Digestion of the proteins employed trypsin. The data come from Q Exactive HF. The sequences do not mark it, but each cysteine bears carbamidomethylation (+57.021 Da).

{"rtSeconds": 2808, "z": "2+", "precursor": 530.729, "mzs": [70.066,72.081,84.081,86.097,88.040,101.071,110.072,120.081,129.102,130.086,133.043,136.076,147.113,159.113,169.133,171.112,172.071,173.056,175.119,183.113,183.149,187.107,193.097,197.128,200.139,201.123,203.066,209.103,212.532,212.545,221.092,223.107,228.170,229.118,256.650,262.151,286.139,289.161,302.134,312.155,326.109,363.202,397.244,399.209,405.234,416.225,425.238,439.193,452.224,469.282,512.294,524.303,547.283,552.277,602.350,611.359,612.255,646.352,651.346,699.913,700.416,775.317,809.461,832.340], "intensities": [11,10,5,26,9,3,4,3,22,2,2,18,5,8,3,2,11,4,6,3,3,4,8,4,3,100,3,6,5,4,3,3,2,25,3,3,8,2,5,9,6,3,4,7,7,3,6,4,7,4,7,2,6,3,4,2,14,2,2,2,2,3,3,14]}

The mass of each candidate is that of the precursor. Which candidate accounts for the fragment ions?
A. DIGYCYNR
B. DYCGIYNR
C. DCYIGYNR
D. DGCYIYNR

The answer is A. A count of matched b and y ions gives 8 for A, 3 for B, 3 for C and 4 for D.

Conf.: confident, 99%
Fragment annotation: 175.119 is y1, 289.161 is y2, 452.224 is y3, 612.255 is y4, 775.317 is y5, 832.340 is y6, 229.118 is b2, 286.139 is b3, 88.040 is a1, 201.123 is a2, 171.112 is internal IG, 193.097 is internal GY-CO, 221.092 is internal GY, 86.097 is immonium L/I, 133.043 is immonium C(cam), 136.076 is immonium Y